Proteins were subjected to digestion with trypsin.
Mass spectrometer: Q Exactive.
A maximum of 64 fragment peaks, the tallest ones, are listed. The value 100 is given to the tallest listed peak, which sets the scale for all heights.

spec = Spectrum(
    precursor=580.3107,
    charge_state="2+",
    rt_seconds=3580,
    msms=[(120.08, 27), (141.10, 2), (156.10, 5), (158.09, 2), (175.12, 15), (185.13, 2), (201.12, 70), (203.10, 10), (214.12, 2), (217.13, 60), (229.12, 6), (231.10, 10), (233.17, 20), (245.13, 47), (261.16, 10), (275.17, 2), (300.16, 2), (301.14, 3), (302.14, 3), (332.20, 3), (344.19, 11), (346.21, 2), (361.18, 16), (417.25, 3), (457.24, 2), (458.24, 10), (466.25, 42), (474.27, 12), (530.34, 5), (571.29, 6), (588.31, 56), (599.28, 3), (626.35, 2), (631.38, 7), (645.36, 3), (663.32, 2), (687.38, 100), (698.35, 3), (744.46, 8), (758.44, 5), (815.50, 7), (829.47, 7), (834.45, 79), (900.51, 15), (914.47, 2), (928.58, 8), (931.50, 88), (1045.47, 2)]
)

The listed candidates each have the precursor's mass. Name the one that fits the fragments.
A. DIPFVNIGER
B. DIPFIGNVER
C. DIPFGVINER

A

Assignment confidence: 0.99
What each peak is:
- 120.08: F immonium
- 158.09: y1-NH3
- 175.12: y1
- 201.12: a2
- 217.13: PF-CO internal
- 229.12: b2
- 245.13: PF internal
- 361.18: y3
- 457.24: y4-NH3
- 458.24: PFVN internal
- 466.25: y8++
- 474.27: y4
- 571.29: y5-NH3
- 588.31: y5
- 687.38: y6
- 834.45: y7
- 914.47: y8-NH3
- 931.50: y8
Looks chimeric with: FLAALDLAAAGK, charge 2, m/z 580.84; its peaks: b2 261.16, y3 275.17, b3 332.20, y4 346.21, y5 417.25, y7 645.36, y8 758.44, y10 900.51